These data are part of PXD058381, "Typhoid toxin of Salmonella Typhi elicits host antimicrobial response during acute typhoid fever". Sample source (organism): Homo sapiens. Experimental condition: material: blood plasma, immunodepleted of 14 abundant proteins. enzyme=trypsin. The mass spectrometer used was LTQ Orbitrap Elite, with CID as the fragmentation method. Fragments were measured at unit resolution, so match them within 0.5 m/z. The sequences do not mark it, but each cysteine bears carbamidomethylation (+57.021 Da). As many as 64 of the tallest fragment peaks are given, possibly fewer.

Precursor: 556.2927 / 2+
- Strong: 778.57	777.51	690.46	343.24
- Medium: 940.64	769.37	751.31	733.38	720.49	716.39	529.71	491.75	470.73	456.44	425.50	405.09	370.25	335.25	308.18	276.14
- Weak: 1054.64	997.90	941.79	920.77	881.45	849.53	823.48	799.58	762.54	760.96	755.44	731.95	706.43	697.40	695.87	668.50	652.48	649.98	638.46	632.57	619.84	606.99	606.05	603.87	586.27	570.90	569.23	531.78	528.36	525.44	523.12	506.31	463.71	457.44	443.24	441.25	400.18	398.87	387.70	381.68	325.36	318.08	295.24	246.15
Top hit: NGYSFSIPVK, probability 0.99
Mods: none
Formula: C52H78N12O15
Calculated mass: 1110.5710 Da
Share of listed intensity explained: 56%
Bonds covered: 7 of 9
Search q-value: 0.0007
Specificity: one end was not made by the enzyme
Order not fixed by the main ion series: N1-G2, V9-K10
Matched peaks: 246.15 [y2+]; 318.08 [b3-NH3+]; 325.36 [y3-H2O+]; 335.25 [b3+]; 343.24 [y3+]; 405.09 [b4-NH3+]; 456.44 [y4+]; 457.44 [y4+ iso1]; 470.73 [y8++]; 525.44 [y5-H2O+]; 569.23 [b5+]; 690.46 [y6+]; 751.31 [b7-H2O+]; 769.37 [b7+]; 777.51 [y7+]; 778.57 [y7+ iso1]; 849.53 [b8-NH3+]; 940.64 [y8+]; 941.79 [y8+ iso1]